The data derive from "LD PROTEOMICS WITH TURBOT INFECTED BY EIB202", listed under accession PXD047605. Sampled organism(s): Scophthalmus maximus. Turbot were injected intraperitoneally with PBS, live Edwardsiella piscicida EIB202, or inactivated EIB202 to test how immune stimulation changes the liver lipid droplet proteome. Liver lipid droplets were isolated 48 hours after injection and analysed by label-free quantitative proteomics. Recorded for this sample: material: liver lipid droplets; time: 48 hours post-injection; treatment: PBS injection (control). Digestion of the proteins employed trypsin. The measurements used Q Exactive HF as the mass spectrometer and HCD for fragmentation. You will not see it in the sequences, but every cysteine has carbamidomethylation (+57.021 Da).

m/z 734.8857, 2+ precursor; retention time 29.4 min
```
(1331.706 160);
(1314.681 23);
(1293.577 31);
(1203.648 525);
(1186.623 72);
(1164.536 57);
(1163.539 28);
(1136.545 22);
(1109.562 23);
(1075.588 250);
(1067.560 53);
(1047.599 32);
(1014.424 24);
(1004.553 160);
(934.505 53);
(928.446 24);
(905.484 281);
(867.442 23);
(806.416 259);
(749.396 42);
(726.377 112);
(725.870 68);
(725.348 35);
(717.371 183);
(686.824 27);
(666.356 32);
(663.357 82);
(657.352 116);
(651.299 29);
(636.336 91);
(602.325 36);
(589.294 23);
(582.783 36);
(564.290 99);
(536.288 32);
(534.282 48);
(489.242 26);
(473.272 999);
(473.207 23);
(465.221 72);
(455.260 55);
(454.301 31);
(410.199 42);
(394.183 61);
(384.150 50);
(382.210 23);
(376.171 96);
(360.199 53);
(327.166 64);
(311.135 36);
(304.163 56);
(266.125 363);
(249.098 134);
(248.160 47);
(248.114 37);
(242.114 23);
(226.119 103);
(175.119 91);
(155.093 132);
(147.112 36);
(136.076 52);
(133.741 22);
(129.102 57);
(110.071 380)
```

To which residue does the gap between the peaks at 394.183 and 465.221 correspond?
Gap of 71.038 observed, consistent with residue mass 71.037 for alanine (A).

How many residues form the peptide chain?
Peptide length = 13 residues.

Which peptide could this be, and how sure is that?
#1 HQQAVVGFLEANR | confident

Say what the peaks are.
immonium H: 110.07
y1: 175.12
b2-H2O: 248.11
b2-NH3: 249.10
b2: 266.13
y3: 360.20
b3-H2O: 376.17
b3: 394.18
b4: 465.22
y4: 489.24
b5: 564.29
y5: 602.33
y12-H2O^2: 657.35
b6: 663.36
y12^2: 666.36
p-NH3^2: 726.38
y6: 749.40
y7: 806.42
b8: 867.44
y8: 905.48
y9: 1004.55
y10: 1075.59
y11-NH3: 1186.62
y11: 1203.65
y12-NH3: 1314.68
y12: 1331.71

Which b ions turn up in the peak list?
b2, b3, b4, b5, b6 and b8.

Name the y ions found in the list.
y1, y3, y4, y5, y6, y7, y8, y9, y10, y11 and y12.